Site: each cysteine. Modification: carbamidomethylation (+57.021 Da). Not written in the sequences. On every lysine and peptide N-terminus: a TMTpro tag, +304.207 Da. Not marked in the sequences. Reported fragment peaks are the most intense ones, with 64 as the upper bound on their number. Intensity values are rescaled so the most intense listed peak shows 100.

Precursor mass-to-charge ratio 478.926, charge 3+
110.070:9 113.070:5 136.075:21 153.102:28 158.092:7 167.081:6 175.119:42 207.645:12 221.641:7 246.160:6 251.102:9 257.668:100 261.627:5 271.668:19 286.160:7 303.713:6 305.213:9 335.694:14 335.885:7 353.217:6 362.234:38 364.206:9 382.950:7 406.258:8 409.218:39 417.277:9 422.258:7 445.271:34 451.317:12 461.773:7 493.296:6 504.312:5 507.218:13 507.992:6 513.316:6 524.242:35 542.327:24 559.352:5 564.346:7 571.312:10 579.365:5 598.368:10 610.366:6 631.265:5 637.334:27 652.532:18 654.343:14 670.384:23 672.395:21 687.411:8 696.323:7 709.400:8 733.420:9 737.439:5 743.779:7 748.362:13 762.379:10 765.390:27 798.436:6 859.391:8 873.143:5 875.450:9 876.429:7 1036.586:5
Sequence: GT(-18.01)PQQIDYAR - probable, 90%
Modifications: dehydration on T2 | Molecular formula: C57[13C]7H100N16[15N]2O19 | Monoisotopic mass: 1433.7588 Da | Bond coverage: 9 of 9 | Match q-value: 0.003 | Taxon: Homo sapiens | Neutral mass: 1433.756 Da | Order not shown by the fragments: none
Fragment annotation: 175.119 y1, 246.160 y2, 409.218 y3, 524.242 y4, 637.334 y5, 765.390 y6, 362.234 b1, 445.271 b2, 542.327 b3, 670.384 b4, 798.436 b5, 158.092 y1-NH3, 507.218 y4-NH3, 748.362 y6-NH3, 875.450 y7-H2O, 876.429 y7-NH3, 417.277 a2, 136.075 Imm-Y, 305.213 tag ion

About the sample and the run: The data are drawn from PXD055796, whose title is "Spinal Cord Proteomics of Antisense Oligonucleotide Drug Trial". The sample under study is from Homo sapiens. Urea lysis, LysC/trypsin digestion, HLB desalting, TMT labelling with a pooled internal standard per batch, high-pH reversed-phase offline fractionation, nano C18 180-min gradient, data-dependent HCD MS/MS on Orbitrap Astral. Recorded for this sample: run type: fraction series; material: spinal cord tissue; extract: high-pH reversed-phase peptide fraction; fraction: 55. Cleavage enzyme: trypsin. Run on Orbitrap Astral, fragmented with HCD.